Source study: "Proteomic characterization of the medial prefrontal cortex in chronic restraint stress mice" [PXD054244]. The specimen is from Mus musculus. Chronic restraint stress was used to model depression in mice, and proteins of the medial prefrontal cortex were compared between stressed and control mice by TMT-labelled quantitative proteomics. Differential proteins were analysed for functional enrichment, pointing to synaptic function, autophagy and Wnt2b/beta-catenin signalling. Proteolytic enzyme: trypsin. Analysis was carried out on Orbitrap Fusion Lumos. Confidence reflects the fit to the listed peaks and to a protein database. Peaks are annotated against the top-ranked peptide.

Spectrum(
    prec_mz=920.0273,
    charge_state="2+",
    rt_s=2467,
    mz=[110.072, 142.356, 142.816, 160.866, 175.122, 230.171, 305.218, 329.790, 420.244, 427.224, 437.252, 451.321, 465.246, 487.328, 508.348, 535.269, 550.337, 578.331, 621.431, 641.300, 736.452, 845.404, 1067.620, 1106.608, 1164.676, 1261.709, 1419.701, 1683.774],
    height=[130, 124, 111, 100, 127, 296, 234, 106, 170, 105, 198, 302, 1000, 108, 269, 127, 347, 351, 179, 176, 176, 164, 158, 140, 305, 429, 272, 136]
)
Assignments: [(451.321, "y(1) +K[TMTpro]"), (508.348, "y(2) +G"), (621.431, "y(3) +L"), (736.452, "y(4) +D"), (1067.620, "y(7) +PYA"), (1164.676, "y(8) +P"), (1261.709, "y(9) +P"), (465.246, "b(1) +[TMTpro]-C[Carbamidomethyl]"), (578.331, "b(2) +I"), (437.252, "a(1)"), (550.337, "a(2)")]
Suggested sequence: [TMTpro]-C[Carbamidomethyl]IPPPYADLGK[TMTpro], 99%
Theoretical neutral mass: 1838.0257 Da; Error: +7.8 ppm; Backbone bonds with an ion: 8 of 10; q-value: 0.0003; Protein: Non-selective voltage-gated ion channel VDAC2 (Vdac2, Q60930); Location: 14-24; Observed mass: 1838.040 Da; Residues whose order the peaks leave open: P5-A7